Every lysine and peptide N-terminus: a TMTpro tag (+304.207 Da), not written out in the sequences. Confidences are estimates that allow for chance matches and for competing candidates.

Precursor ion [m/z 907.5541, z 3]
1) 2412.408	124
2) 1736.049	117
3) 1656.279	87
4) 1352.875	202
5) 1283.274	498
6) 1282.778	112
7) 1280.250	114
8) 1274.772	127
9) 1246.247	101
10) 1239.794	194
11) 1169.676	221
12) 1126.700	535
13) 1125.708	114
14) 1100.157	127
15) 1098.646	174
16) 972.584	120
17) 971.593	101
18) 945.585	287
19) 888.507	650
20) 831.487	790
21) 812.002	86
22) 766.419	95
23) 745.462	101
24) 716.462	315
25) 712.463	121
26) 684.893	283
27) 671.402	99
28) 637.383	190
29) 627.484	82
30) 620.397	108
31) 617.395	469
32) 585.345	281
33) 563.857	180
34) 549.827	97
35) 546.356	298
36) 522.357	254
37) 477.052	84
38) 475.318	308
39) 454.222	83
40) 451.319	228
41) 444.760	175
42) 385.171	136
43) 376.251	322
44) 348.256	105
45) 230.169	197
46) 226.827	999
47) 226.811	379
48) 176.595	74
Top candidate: AVAAVN[Deamidated]GPIAQALIGKDAK, uncertain; alternatively AVAAVN[Deamidated]GPIAQAILGKDAK, uncertain
The I/L forms fit the peaks equally well.
Neutral mass: 2719.640 Da
Peak assignments (best match): 348.256 a1, 376.251 b1, 451.319 y1, 475.318 b2, 522.357 y2, 546.356 b3, 563.857 y5^2+, 617.395 b4, 620.397 y6^2+, 637.383 y3, 712.463 y8^2+, 716.462 b5, 812.002 y10^2+, 831.487 b6, 888.507 b7, 945.585 y13^2+, 1098.646 b9, 1100.157 b17^2+, 1126.700 y5, 1169.676 b10, 1239.794 y6, 1352.875 y7

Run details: For digestion, trypsin was used. The peptides were measured on Orbitrap Fusion Lumos.